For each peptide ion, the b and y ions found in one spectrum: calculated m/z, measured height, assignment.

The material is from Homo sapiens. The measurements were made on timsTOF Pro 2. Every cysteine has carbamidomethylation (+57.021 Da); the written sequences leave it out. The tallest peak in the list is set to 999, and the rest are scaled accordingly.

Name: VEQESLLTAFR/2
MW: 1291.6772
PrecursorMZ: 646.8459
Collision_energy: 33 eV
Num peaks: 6
494.272 688 y4
607.356 999 y5
720.440 977 y6
807.472 100 y7
936.515 111 y8
1064.573 955 y9

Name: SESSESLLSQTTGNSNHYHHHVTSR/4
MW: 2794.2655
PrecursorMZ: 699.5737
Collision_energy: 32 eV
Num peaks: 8
520.189 749 b5
599.326 836 y5
607.221 465 b6
744.846 620 y12++
823.880 999 y14++
874.404 861 y15++
981.949 465 y17++
1038.491 706 y18++

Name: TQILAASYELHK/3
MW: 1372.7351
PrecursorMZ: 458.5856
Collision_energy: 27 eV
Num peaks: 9
230.114 741 b2
456.282 427 b4
516.280 975 y9++
526.298 830 y4
527.319 854 b5
689.362 193 y5
776.394 338 y6
847.431 999 y7
918.468 628 y8

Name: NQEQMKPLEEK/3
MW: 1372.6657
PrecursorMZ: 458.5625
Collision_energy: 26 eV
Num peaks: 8
276.155 861 y2
372.219 991 y6++
437.739 788 y7++
518.282 999 y4
566.289 333 y9++
615.335 950 y5
743.430 877 y6
874.470 593 y7

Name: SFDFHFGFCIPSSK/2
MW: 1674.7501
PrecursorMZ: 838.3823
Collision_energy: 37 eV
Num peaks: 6
418.230 999 y4
634.262 721 b5
781.330 330 b6
895.434 869 y8
1042.503 191 y9
1258.535 78 b10

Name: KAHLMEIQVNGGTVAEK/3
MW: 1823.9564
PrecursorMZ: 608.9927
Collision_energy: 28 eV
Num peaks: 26
347.193 345 y3
355.686 529 b6++
412.228 518 b7++
437.735 573 y9++
450.282 364 b4
476.258 999 b8++
501.764 569 y10++
525.792 433 b9++
547.309 228 y5
581.323 327 b5
582.813 275 b10++
604.330 573 y6
622.828 290 y12++
661.352 272 y7
688.348 455 y13++
690.359 430 b13++
710.365 173 b6
775.394 529 y8
775.411 338 b15++
813.419 140 y15++
823.449 261 b7
874.463 485 y9
951.508 316 b8
1002.521 246 y10
1050.576 250 b9
1115.605 191 y11

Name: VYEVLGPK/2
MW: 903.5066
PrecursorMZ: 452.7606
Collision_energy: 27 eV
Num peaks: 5
414.271 892 y4
513.340 549 y5
604.334 999 b5
642.382 739 y6
661.356 549 b6

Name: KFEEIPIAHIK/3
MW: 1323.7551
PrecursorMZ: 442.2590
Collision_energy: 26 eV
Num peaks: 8
260.197 699 y2
397.256 607 y3
468.293 453 y4
534.256 730 b4
581.377 561 y5
647.340 999 b5
678.430 768 y6
791.514 69 y7

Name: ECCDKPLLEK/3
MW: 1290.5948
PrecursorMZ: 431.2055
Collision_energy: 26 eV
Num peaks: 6
276.155 385 y2
389.239 592 y3
502.324 450 y4
581.783 699 y9++
599.376 999 y5
842.498 371 y7

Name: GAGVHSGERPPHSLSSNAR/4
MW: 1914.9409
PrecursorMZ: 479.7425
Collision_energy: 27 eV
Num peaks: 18
246.156 516 y2
422.215 588 b5
447.231 783 y4
474.736 588 b10++
509.247 758 b6
534.263 999 y5
591.792 829 b12++
611.326 529 y11++
647.347 438 y6
675.847 163 y12++
704.358 934 y13++
734.379 327 y7
735.366 202 b15++
747.874 522 y14++
816.404 633 y15++
968.491 379 y9
1065.544 392 y10
1407.709 59 y13

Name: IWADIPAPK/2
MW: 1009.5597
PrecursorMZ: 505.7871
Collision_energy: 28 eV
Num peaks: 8
300.171 271 b2
412.255 401 y4
486.235 407 b4
525.340 493 y5
599.319 808 b5
640.366 512 y6
711.404 999 y7
897.483 382 y8

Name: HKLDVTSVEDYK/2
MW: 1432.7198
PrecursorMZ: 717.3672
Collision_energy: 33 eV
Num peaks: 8
494.272 827 b4
593.341 999 b5
653.314 491 y5
841.394 483 y7
940.462 401 y8
1055.489 647 y9
1124.558 508 b10
1168.573 704 y10

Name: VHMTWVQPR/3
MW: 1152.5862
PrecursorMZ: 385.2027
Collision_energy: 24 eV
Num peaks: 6
272.172 841 y2
368.175 999 b3
400.230 789 y3
469.223 873 b4
499.299 925 y4
655.302 662 b5